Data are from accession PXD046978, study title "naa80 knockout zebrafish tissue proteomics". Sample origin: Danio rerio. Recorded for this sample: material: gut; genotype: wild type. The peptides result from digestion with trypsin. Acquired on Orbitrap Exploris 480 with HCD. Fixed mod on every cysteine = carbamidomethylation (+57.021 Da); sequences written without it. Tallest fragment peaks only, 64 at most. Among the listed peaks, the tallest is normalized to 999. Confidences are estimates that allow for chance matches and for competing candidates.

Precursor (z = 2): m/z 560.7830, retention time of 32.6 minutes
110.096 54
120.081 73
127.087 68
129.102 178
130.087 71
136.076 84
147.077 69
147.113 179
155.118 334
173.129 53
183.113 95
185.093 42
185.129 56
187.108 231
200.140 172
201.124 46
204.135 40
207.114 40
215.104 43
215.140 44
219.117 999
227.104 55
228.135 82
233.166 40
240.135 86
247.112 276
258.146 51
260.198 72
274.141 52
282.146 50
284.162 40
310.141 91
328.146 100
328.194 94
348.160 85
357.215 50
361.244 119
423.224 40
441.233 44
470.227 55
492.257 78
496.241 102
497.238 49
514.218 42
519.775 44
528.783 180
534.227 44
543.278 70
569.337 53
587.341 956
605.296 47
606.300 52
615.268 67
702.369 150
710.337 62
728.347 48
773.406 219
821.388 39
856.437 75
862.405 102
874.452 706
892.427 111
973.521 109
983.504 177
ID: M(+15.99)VTADPETIK (prob. 0.99)
Precursor mass error: +2.9 ppm | Matched intensity: 61% | Bonds covered: 8 of 9 | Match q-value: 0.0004 | Observed mass: 1119.551 Da | Peptide ends: one end was not made by the enzyme
Annotated peaks: {"y1-H2O+": 129.10, "y1-NH3+": 130.09, "y1+": 147.11, "internal VT-CO": 173.13, "b2-CH4SO+": 183.11, "internal VT": 201.12, "internal TI": 215.14, "a2+": 219.12, "internal PE": 227.10, "b2+": 247.11, "y2+": 260.20, "b3-CH4SO+": 284.16, "b3+": 348.16, "y3+": 361.24, "internal PETI": 441.23, "b5-CH4SO+": 470.23, "precursor-CH4SO++": 528.78, "b5+": 534.23, "y5-H2O+": 569.34, "y5+": 587.34, "y6+": 702.37, "y7+": 773.41, "y8-H2O+": 856.44, "y8+": 874.45, "y9+": 973.52}